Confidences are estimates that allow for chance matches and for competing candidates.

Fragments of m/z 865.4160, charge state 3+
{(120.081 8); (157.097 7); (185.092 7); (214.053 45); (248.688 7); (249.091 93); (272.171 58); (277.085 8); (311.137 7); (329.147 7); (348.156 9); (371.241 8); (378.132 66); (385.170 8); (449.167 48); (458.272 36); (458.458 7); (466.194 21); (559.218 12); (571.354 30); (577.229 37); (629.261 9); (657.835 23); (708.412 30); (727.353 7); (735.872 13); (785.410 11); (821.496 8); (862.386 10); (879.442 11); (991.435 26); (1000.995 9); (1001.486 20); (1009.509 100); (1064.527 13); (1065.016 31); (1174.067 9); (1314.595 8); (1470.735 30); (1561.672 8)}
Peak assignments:
- 272.171: y2
- 371.241: y3
- 458.272: y4
- 571.354: y5
- 708.412: y6
- 821.496: y7
- 1470.735: y13
- 735.872: y13²⁺
- 785.410: y14²⁺
- 879.442: y16²⁺
- 1009.509: y18²⁺
- 249.091: b2
- 378.132: b3
- 449.167: b4
- 577.229: b5
- 727.353: y13-NH3²⁺
- 1000.995: y18-NH3²⁺
- 1064.527: y19-H2O²⁺
- 1065.016: y19-NH3²⁺
- 185.092: b2-CH4SO
- 385.170: b4-CH4SO
- 559.218: b5-H2O
- 157.097: int(VG)
- 277.085: int(M[Oxidation]E)
- 329.147: int(EAQ)
- 348.156: int(PYS)
Proposed peptide: TM[Oxidation]EAQPYSTVGNSNNYLHLSVPR (99%)
Chemical formula: C111H172N32O38S
Theoretical neutral mass: 2593.2231 Da
Mass error: +1.2 ppm
Backbone bonds with an ion: 13 of 22
Order taken from the database: T1-M2, P6-Y7, S8-T9, G11-Y16, P22-R23

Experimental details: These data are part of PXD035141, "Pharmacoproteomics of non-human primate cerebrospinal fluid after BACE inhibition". The sample was obtained from Macaca mulatta. Sample details: material: cerebrospinal fluid. Enzyme used for proteolysis: trypsin. Note that the data were acquired on Q Exactive with HCD fragmentation.